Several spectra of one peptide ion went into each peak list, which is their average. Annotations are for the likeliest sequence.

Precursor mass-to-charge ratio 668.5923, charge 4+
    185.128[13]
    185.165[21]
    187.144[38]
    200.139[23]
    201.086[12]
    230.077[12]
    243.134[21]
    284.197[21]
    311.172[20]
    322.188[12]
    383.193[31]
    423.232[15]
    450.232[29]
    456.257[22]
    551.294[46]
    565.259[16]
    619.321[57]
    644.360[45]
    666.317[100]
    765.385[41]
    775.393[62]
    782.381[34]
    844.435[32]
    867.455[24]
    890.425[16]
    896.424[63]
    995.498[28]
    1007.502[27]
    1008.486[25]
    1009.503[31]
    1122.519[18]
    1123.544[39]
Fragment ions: 230.08 internal-ND | 322.19 y(2) | 383.19 y(6)++ | 423.23 y(3) | 456.26 b(4) | 551.29 y(4) | 619.32 b(5) | 666.32 y(5) | 765.39 y(6) | 782.38 b(6) | 896.42 b(7) | 1008.49 y(8) | 1009.50 b(8) | 1122.52 y(9) | 1123.54 b(9)
Peptide matches:
1) RIGEYYNLNLTIVNDQVDQTFR	very strong
Mods: none; Formula: C118H183N33O38; Calculated monoisotopic mass: 2670.3402 Da; Matched intensity: 55%; Bonds covered: 13 of 21; From protein: Phosphoglucomutase (pgm, P36938); Protein positions: 246-267; Stretches of unproven order: R1-E4, L10-V13, D15-Q16, F21-R22

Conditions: Organism: Escherichia coli. Spectra were acquired by HCD fragmentation.